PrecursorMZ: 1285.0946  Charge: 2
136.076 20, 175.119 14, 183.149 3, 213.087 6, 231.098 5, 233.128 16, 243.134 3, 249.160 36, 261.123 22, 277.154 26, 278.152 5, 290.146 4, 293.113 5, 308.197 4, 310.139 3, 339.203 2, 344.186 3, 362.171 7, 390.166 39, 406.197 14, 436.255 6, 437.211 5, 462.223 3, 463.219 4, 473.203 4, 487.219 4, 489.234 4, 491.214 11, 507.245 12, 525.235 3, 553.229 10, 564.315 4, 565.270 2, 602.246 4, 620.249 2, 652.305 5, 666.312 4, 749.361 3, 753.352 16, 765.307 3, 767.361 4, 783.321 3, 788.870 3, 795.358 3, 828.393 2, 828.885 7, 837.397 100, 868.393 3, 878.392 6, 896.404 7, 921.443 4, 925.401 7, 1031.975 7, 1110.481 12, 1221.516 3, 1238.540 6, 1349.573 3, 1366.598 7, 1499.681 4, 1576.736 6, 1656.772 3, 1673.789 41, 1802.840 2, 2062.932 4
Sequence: YIETPYEPPIQQGQGDTSQFDR (very strong)
Chemical formula: C113H165N29O40
Precursor error: -0.9 ppm
Explained intensity: 88%
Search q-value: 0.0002
Protein match: cAMP-dependent protein kinase type 3 (TPK3, P05986)
Residues: 354-375
Organism: Saccharomyces cerevisiae
Precursor neutral mass: 2568.175 Da
Peak labels: 837.397 -> y15^2; 1673.789 -> y15; 390.166 -> int. PYE; 249.160 -> a2; 277.154 -> b2; 261.123 -> int. PY; 136.076 -> imm(Y); 753.352 -> y6; 233.128 -> int. PY-CO; 175.119 -> y1; 406.197 -> b3; 507.245 -> b4; 1110.481 -> y10; 491.214 -> int. ETPY; 925.401 -> y8; 362.171 -> int. TPY; 896.404 -> b7; 1031.975 -> y18^2; 1366.598 -> y12; 828.885 -> y15-NH3^2; 1238.540 -> y11; 878.392 -> b7-H2O; 436.255 -> int. PPIQ; 1576.736 -> y14; 213.087 -> int. ET-H2O; 231.098 -> int. ET; 293.113 -> int. YE; 437.211 -> y3; 652.305 -> y5; 308.197 -> int. PPI; 564.315 -> int. PPIQQ; 487.219 -> int. PYEP; 290.146 -> y2; 2062.932 -> y18; 489.234 -> b4-H2O; 767.361 -> b6; 1221.516 -> y11-NH3; 788.870 -> y14^2; 1656.772 -> y15-NH3; 1349.573 -> y12-NH3; 243.134 -> int. IE; 339.203 -> int. PIQ; 565.270 -> y4; 828.393 -> y15-H2O^2; 1802.840 -> y16

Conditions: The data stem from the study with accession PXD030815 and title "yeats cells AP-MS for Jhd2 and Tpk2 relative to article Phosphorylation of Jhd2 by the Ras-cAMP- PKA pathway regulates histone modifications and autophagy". Taxonomy: Saccharomyces cerevisiae. The digest was prepared with trypsin. Peptides were fragmented with HCD and the spectra were recorded on Q Exactive HF.